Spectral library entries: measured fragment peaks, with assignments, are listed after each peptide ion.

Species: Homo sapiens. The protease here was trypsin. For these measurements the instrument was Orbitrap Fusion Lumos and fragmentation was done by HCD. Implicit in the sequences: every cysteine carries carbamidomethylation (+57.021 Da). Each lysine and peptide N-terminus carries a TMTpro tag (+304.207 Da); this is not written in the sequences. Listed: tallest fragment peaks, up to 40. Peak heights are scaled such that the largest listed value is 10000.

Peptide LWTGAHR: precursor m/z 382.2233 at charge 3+
110.072; I=2469 "immonium H"
136.071; I=360
155.093; I=367
156.593; I=666 "y(2)^2"
158.093; I=615 "y(1)-NH3"
159.092; I=10000 "immonium W"
170.060; I=609
175.119; I=4307 "y(1)"
178.404; I=587
178.411; I=1218
187.087; I=1189
192.111; I=324 "y(3)^2"
209.103; I=473 "AH internal"
220.622; I=482 "y(4)^2"
248.114; I=561
252.146; I=833
266.125; I=663 "GAH internal"
278.125; I=392
288.695; I=471
295.151; I=1188 "y(2)-NH3"
304.231; I=478
305.215; I=3926 "tag ion"
312.178; I=1260 "y(2)"
339.178; I=397
367.172; I=418 "TGAH internal"
390.304; I=4224 "a(1)"
405.199; I=351
418.299; I=8525 "b(1)"
423.210; I=730 "y(4)-NH3"
440.236; I=5474 "y(4)"
475.320; I=629
497.258; I=444
523.274; I=349 "y(5)-H2O"
524.257; I=430 "y(5)-NH3"
541.284; I=3430 "y(5)"
548.373; I=349
558.357; I=679
576.381; I=516 "a(2)"
604.378; I=743 "b(2)"
727.362; I=369 "y(6)"
Probability: 99%

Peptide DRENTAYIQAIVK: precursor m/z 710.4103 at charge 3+
120.081; I=2001
136.076; I=1469 "immonium Y"
147.076; I=1179
178.409; I=10000
230.170; I=2115
294.144; I=1732
305.214; I=1816 "tag ion"
399.233; I=1249
420.241; I=1593 "b(1)"
451.320; I=8618 "y(1)"
496.260; I=2003 "b(6)^2"
508.342; I=1338
532.341; I=1141
550.389; I=8755 "y(2)"
562.352; I=1444
563.794; I=1294
577.792; I=5708 "b(7)^2"
619.374; I=1829
634.334; I=3411 "b(8)^2"
663.473; I=3203 "y(3)"
684.366; I=1558
698.363; I=7217 "b(9)^2"
698.865; I=8994 "b(9)^2 isotope"
701.932; I=3672
705.071; I=1342
733.882; I=5449 "b(10)^2"
734.383; I=7324 "b(10)^2 isotope"
734.510; I=3979 "y(4)"
766.442; I=1169
790.424; I=1487 "b(11)^2"
790.925; I=2115 "b(11)^2 isotope"
845.543; I=1126 "y(5)-NH3"
862.568; I=1515 "y(5)"
983.623; I=1110
985.049; I=3613
987.053; I=2546
1154.576; I=2634 "b(7)"
1239.666; I=1414 "a(8)"
1267.662; I=1545 "b(8)"
1268.663; I=1776 "b(8) isotope"
Probability: 99%

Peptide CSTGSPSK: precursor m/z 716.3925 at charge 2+
178.403; I=688
178.410; I=5219
230.170; I=2357
232.177; I=455
233.180; I=693
305.215; I=1116 "tag ion"
437.251; I=647 "a(1)"
451.321; I=1791 "y(1)"
465.246; I=2362 "b(1)"
538.353; I=459 "y(2)"
552.278; I=1243 "b(2)"
625.331; I=482 "a(3)"
635.405; I=8039 "y(3)"
653.325; I=1414 "b(3)"
707.387; I=1258 "precursor-H2O^2"
710.346; I=1701 "b(4)"
722.438; I=1340 "y(4)"
769.384; I=1439 "a(5)"
779.368; I=841 "b(5)-H2O"
779.458; I=2213 "y(5)"
797.379; I=5842 "b(5)"
880.506; I=1546 "y(6)"
967.538; I=2403 "y(7)"
981.463; I=1277 "b(7)"
999.475; I=496
1127.569; I=1557
1199.602; I=910
1202.612; I=1657
1246.635; I=401
1252.631; I=478
1253.626; I=958
1256.633; I=470
1257.637; I=552
1258.642; I=869
1269.647; I=2314
1270.641; I=7798
1271.639; I=10000
1274.649; I=5354
1275.652; I=6300
1276.656; I=9578
Probability: 99%

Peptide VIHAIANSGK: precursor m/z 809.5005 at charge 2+
178.407; I=10000
178.414; I=381
199.788; I=412
230.170; I=1361
233.180; I=440
305.214; I=1106 "tag ion"
376.288; I=1981 "a(1)"
404.283; I=5781 "b(1)"
451.320; I=977 "y(1)"
489.372; I=462 "a(2)"
508.342; I=878 "y(2)"
517.367; I=4103 "b(2)"
551.321; I=592 "y(8)^2"
595.374; I=1391 "y(3)"
626.431; I=787 "a(3)"
654.426; I=3245 "b(3)"
709.416; I=1871 "y(4)"
725.463; I=4010 "b(4)"
780.453; I=3880 "y(5)"
800.497; I=447 "precursor-H2O^2"
800.989; I=1214 "precursor-NH3^2"
838.546; I=2540 "b(5)"
893.537; I=3126 "y(6)"
909.583; I=1871 "b(6)"
929.741; I=402
929.809; I=382
964.574; I=3727 "y(7)"
1023.627; I=1159 "b(7)"
1101.632; I=3753 "y(8)"
1110.660; I=399 "b(8)"
1214.716; I=1735 "y(9)"
1313.786; I=423
1388.828; I=613
1439.839; I=417
1445.856; I=1046
1455.859; I=543
1456.859; I=3483
1457.858; I=3904
1460.865; I=2758
1462.873; I=4224
Probability: 99%